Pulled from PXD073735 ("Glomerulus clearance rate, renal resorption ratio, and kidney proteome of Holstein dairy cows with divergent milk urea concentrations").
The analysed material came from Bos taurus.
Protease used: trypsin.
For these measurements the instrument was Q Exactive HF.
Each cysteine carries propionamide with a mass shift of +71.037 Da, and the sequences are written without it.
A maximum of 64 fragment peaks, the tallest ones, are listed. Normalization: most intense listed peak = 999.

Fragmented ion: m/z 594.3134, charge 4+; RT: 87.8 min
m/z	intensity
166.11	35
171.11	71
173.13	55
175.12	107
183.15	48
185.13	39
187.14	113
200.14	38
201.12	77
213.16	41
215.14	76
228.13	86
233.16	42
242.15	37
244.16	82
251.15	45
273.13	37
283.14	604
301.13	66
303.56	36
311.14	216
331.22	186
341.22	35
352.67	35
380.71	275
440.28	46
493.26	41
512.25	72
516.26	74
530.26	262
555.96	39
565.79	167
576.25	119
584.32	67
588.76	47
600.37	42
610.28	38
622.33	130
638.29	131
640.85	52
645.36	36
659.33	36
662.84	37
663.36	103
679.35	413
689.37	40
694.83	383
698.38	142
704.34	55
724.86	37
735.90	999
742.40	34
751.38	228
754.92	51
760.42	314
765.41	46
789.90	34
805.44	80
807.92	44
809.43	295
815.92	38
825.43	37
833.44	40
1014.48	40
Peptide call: HYM[Oxidation]DASTRPTVLLLPGLTGTSK (good, 90%)
Precursor error: -4.9 ppm | Share of listed intensity explained: 24% | Observed mass: 2373.224 Da | Order not shown by the fragments: H1-Y2, M3-T10, G16-L17, T18-K22
Ions assigned:
166.11	35	none
171.11	71	none
173.13	55	none
175.12	107	none
183.15	48	none
185.13	39	none
187.14	113	none
200.14	38	none
201.12	77	none
213.16	41	none
215.14	76	none
228.13	86	none
233.16	42	none
242.15	37	none
244.16	82	none
251.15	45	none
273.13	37	a2
283.14	604	none
301.13	66	b2
303.56	36	none
311.14	216	none
331.22	186	none
341.22	35	none
352.67	35	none
380.71	275	y8^2
440.28	46	none
493.26	41	y5
512.25	72	none
516.26	74	none
530.26	262	none
555.96	39	none
565.79	167	none
576.25	119	none
584.32	67	none
588.76	47	b10^2
600.37	42	none
610.28	38	none
622.33	130	none
638.29	131	b11^2
640.85	52	none
645.36	36	y7-H2O
659.33	36	none
662.84	37	none
663.36	103	y7
679.35	413	none
689.37	40	none
694.83	383	b12^2
698.38	142	none
704.34	55	none
724.86	37	none
735.90	999	none
742.40	34	y8-H2O
751.38	228	b13^2
754.92	51	none
760.42	314	y8
765.41	46	none
789.90	34	none
805.44	80	none
807.92	44	b14^2
809.43	295	none
815.92	38	none
825.43	37	none
833.44	40	none
1014.48	40	none